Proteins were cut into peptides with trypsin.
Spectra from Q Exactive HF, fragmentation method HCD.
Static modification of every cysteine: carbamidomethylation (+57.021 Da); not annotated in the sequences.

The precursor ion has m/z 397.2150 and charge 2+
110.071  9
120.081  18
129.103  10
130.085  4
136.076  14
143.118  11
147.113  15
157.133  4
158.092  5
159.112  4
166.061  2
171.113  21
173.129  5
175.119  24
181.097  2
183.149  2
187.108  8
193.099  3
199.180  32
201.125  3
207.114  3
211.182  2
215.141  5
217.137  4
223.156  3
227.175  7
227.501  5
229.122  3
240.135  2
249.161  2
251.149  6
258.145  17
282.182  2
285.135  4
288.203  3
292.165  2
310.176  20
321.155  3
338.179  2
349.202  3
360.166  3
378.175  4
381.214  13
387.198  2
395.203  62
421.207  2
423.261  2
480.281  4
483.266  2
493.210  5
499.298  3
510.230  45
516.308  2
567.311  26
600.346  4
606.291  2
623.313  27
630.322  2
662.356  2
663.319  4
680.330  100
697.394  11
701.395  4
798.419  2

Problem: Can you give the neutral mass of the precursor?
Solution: 792.415 Da, where the mass equals 2 times (m/z − 1.00728).

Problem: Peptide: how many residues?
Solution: 7 residues.

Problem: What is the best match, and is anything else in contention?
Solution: LGLDGYR (99%)

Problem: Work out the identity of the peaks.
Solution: 136.076 (imm. Y) | 143.118 (a2) | 158.092 (y1-NH3) | 171.113 (b2) | 175.119 (y1) | 321.155 (y2-NH3) | 338.179 (y2) | 378.175 (y3-NH3) | 381.214 (b4-H2O) | 395.203 (y3) | 510.230 (y4) | 606.291 (y5-NH3) | 623.313 (y5) | 680.330 (y6)

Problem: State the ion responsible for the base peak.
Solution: Peak at m/z 680.330, assigned y6: the last 6 residues (GLDGYR), charge 1+.

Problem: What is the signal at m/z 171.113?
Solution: Ion: b2. m/z: 171.113. Corresponds to the first 2 residues (LG), charge 1+.

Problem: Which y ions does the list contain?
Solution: y1, y2, y3, y4, y5 and y6.

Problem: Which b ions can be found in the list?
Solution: b2.